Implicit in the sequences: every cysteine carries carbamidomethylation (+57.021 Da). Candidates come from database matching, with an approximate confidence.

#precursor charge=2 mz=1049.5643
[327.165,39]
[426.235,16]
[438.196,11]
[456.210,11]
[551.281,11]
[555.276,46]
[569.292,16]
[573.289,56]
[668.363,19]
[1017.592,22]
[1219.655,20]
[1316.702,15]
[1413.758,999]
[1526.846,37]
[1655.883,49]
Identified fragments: 569.292: b6-17, 668.363: b7-17, 1219.655: b13-17, 1316.702: y13, 1413.758: y14
Ranking:
  GMIARGVPGAIVNVSSQASQR (0.60)
  other (0.40)
Neutral mass: 2097.114 Da

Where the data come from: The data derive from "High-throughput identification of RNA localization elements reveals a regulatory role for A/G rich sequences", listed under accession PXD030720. The sample is from Mus musculus. Sample details: material: RNA pull-down eluate from differentiated neuronal cell lysate; extract: desthiobiotinylated RNA affinity purification. Digestion: trypsin. Data were collected on Q Exactive HF. These are deconvoluted peaks, so an ion of higher charge, the precursor included, can appear at its 1+ m/z.